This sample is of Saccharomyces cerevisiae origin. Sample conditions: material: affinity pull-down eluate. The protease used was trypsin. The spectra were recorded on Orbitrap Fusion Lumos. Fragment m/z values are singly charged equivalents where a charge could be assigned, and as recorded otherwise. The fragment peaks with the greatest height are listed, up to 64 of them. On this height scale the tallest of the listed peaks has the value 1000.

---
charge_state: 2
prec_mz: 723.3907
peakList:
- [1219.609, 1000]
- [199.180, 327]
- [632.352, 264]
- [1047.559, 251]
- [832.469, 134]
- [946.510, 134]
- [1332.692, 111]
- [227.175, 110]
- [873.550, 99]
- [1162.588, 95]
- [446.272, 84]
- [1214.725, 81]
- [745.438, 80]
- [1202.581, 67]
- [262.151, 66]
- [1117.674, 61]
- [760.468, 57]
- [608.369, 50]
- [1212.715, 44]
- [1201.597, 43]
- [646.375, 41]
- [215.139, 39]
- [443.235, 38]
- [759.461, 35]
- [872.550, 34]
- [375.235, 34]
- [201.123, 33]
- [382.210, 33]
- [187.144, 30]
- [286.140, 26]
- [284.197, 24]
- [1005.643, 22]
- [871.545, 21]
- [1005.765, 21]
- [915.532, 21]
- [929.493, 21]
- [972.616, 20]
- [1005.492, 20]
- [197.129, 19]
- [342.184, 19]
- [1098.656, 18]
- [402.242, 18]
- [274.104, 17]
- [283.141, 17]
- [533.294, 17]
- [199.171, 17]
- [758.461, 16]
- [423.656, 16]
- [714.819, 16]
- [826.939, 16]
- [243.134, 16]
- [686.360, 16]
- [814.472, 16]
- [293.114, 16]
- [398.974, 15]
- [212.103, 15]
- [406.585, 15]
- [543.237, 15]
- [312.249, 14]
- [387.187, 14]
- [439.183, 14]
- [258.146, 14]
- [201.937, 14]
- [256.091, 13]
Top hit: ILGDTNSIWALSR
Probability: 99%
PTMs: none
Elemental formula: C64H104N18O20
Precursor error: -0.4 ppm
Matched intensity: 72%
From protein: DNA mismatch repair protein MSH3 (MSH3, P25336)
Position in protein: 271-283
Organism: Saccharomyces cerevisiae
Neutral mass: 1444.767 Da
Order not shown by the fragments: S12-R13
Peak annotations: 199.18 [a(2)], 201.12 [int. SI], 227.18 [b(2)], 256.09 [int. GDT-H2O], 262.15 [y(2)], 274.10 [int. GDT], 284.20 [b(3)], 286.14 [int. LGD], 375.24 [y(3)], 387.19 [int. LGDT], 446.27 [y(4)], 632.35 [y(5)], 745.44 [y(6)], 832.47 [y(7)], 929.49 [y(8)-NH3], 946.51 [y(8)], 1047.56 [y(9)], 1162.59 [y(10)], 1201.60 [y(11)-H2O], 1202.58 [y(11)-NH3], 1219.61 [y(11)], 1332.69 [y(12)]